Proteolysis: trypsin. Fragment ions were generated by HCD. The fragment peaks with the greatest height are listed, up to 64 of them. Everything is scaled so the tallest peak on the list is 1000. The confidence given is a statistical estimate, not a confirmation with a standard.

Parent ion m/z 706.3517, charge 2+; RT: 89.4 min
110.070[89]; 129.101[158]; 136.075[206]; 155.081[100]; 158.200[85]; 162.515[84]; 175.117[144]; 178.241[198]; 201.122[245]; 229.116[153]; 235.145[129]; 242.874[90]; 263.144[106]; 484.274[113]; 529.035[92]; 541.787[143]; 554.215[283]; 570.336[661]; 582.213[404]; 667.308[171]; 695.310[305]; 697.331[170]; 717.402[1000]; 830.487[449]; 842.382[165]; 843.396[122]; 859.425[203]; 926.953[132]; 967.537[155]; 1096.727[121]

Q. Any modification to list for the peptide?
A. None.

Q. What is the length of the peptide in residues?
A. Residues: 12.

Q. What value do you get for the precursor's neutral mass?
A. 1410.689 Da. Working: subtract the proton mass 1.00728 from the m/z, then multiply by 2.

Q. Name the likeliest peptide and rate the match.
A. AEEDHIFPANLR, probability 99%

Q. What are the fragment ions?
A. 175.117 y1, 570.336 y5, 717.402 y6, 830.487 y7, 967.537 y8, 484.274 y8(2+), 541.787 y9(2+), 582.213 b5, 695.310 b6, 842.382 b7, 554.215 a5, 110.070 imm. H

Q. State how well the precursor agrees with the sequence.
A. theoretical_mz=706.3519; error=-0.2 ppm.

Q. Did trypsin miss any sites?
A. No.